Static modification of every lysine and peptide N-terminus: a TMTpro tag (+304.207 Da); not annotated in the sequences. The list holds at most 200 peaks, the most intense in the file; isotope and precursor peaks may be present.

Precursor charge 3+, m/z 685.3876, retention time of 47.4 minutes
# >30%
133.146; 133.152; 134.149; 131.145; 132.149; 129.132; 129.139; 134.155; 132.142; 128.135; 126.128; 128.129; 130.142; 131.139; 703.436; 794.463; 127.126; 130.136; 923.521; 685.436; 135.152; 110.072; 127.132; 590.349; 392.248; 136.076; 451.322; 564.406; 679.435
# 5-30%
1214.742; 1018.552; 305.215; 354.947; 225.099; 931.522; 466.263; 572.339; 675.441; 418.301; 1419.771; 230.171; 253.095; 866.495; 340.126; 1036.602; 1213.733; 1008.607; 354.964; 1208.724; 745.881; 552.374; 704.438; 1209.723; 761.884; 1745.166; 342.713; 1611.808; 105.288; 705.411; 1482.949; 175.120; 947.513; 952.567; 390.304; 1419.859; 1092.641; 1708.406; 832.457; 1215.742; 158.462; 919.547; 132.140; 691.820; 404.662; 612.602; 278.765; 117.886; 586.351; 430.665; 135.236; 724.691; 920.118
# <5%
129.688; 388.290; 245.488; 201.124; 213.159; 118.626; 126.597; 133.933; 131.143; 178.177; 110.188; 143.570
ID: SPTLYGISHDDLK
Probability correct: 99%
Molecular formula: C80[13C]14H150N18[15N]4O28; Monoisotopic mass: 2053.1341 Da; Precursor error: +3.3 ppm; Cleavages seen: 11 of 12; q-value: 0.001
Assigned peaks: 133.146: tag reporter, 133.152: tag reporter, 134.149: tag reporter, 131.145: tag reporter, 132.149: tag reporter, 129.132: tag reporter, 129.139: tag reporter, 134.155: tag reporter, 132.142: tag reporter, 128.135: tag reporter, 126.128: tag reporter, 128.129: tag reporter, 130.142: tag reporter, 131.139: tag reporter, 703.436: b4, 794.463: y4, 127.126: tag reporter, 130.136: tag reporter, 923.521: b6, 135.152: tag reporter, 110.072: imm(H), 127.132: tag reporter, 590.349: b3, 392.248: b1, 136.076: imm(Y), 451.322: y1, 564.406: y2, 679.435: y3, 1018.552: y6, 305.215: tag ion, 225.099: internal SH, 931.522: y5, 466.263: y5++, 572.339: b3-H2O, 675.441: a4, 253.095: internal HD, 866.495: b5, 340.126: internal SHD, 1036.602: b7, 1008.607: a7, 745.881: b11++, 704.438: b4 iso1, 132.140: tag reporter, 201.124: internal IS, 131.143: tag reporter

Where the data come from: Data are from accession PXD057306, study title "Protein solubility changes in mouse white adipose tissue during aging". The sample is from Mus musculus. Sample details: run type: fraction series; material: white adipose tissue; fraction: basic pH reverse phase fraction 34. Proteins were proteolysed with trypsin. Instrument: Q Exactive HF (fragmentation by HCD).